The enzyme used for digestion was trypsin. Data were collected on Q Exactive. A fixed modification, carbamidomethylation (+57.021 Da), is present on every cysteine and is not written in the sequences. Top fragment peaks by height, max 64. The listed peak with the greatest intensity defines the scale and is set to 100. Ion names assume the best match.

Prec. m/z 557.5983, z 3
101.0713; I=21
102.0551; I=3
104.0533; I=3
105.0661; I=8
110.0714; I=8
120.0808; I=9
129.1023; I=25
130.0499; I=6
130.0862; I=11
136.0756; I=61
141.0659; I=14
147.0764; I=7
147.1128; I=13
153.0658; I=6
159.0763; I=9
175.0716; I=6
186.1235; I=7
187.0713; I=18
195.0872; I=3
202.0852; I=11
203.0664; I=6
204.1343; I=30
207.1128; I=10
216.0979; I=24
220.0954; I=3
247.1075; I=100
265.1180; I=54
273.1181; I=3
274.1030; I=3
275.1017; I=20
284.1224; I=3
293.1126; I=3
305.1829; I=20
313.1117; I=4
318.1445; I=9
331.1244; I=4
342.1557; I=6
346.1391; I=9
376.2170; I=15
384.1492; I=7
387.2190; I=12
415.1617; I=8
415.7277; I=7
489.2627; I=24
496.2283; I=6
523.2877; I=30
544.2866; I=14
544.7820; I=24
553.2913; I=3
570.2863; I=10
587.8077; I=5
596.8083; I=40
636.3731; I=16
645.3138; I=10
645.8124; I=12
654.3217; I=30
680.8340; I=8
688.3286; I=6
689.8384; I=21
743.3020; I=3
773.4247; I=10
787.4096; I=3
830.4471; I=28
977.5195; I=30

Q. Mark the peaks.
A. imm. Y (136.08), a2 (265.12), y11(2+) (596.81), y5 (523.29), y12(2+) (654.32), y2 (204.13), y9 (977.52), y8 (830.45), y1-H2O (129.10), int SQ (216.10), y9(2+) (489.26), y10-NH3(2+) (544.78), imm. Q (101.07), y13(2+) (689.84), b2-H2O (275.10), y3 (305.18), int AD (187.07), y6 (636.37), y4 (376.22), y10-H2O(2+) (544.29), int TG-H2O (141.07), y1 (147.11), y12-NH3(2+) (645.81), y7(2+) (387.22), y1-NH3 (130.09), y7 (773.42), y12-H2O(2+) (645.31), int TG (159.08), b3-H2O (346.14), imm. F (120.08), y13-H2O(2+) (680.83), imm. H (110.07), y8(2+) (415.73), y2-H2O (186.12), int DS-CO (175.07), int FGH (342.16), int DS (203.07), y11-H2O(2+) (587.81), int DSQ (331.12), int DSQ-H2O (313.11), a1 (102.06), int GH (195.09), int ADS (274.10), y10(2+) (553.29), b2 (293.11)

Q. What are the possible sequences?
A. EYADSQFGHIFATGK
Certainty: 99%
Alternative assignments: none in contention